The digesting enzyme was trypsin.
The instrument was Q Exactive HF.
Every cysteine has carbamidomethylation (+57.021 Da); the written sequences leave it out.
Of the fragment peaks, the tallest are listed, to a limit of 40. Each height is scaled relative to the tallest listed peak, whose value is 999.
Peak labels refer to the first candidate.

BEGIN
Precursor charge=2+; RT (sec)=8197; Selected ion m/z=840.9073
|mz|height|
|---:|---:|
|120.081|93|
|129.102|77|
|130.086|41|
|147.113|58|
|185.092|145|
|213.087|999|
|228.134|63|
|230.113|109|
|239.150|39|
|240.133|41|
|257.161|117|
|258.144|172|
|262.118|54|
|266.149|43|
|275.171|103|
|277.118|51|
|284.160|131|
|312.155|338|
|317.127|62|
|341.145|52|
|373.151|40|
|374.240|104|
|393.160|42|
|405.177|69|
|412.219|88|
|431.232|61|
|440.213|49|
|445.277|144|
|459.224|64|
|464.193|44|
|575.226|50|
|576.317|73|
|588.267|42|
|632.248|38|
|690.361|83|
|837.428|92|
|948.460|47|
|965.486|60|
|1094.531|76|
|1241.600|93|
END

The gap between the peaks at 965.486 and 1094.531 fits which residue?
The match is glutamate (E): gap 129.045, residue mass 129.043.

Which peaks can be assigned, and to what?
{"y1": 147.113, "y2": 275.171, "y3": 374.240, "y4": 445.277, "y5": 576.317, "y6": 690.361, "y7": 837.428, "y8": 965.486, "y9": 1094.531, "y10": 1241.600, "b4": 341.145, "b5": 440.213, "y1-H2O": 129.102, "y1-NH3": 130.086, "y2-H2O": 257.161, "y2-NH3": 258.144, "y8-NH3": 948.460, "a5": 412.219, "PDV internal": 312.155, "NMA internal": 317.127, "FNM internal": 393.160, "FEQ internal": 405.177, "PDVF internal": 459.224, "FNMA internal": 464.193, "PDVFE internal": 588.267, "imm. F": 120.081}

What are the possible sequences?
1. GAPDVFEQFNMAVQK (prob. 0.99)

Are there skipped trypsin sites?
No.